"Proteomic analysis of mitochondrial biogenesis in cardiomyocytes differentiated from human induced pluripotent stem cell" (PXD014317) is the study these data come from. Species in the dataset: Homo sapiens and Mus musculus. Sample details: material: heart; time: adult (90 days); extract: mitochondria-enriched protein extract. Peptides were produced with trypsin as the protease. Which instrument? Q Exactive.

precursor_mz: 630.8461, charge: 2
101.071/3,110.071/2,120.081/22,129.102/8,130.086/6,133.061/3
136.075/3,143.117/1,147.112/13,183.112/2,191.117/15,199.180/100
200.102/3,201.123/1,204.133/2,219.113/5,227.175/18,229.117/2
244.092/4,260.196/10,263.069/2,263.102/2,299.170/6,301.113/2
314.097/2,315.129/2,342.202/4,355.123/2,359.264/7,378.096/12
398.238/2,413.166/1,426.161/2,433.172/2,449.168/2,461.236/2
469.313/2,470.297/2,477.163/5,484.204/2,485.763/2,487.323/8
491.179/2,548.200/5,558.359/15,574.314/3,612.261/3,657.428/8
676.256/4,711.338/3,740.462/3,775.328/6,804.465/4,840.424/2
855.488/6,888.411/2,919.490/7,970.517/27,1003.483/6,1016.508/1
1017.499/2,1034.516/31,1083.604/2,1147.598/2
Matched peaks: 147.112: y1 +K, 260.196: y2 +L, 359.264: y3 +V, 487.323: y4 +Q, 558.359: y5 +A, 657.428: y6 +V, 804.465: y7 +M(ox), 919.490: y8 +D, 1034.516: y9 +D, 1147.598: y10 +I, 227.175: b2 +LI, 342.202: b3 +D, 129.102: y1-H2O, 130.086: y1-NH3, 469.313: y4-H2O, 470.297: y4-NH3, 740.462: y7-CH4SO, 855.488: y8-CH4SO, 970.517: y9-CH4SO, 1016.508: y9-H2O, 1017.499: y9-NH3, 1083.604: y10-CH4SO, 199.180: a2, 200.102: int(AQ), 201.123: int(ID-CO), 229.117: int(ID), 263.069: int(DM(ox)), 299.170: int(VAQ), 378.096: int(DDM(ox)), 398.238: int(VAQV), 433.172: int(DM(ox)VA), 477.163: int(DDM(ox)V), 491.179: int(IDDM(ox)), 101.071: Q immonium
ID: LIDDM(ox)VAQVLK (prob. 99%)
Modifications: oxidation on M5; Molecular formula: C55H97N13O18S; Precursor mass error: -1.5 ppm; Measured neutral mass: 1259.678 Da; Order not fixed by the main ion series: none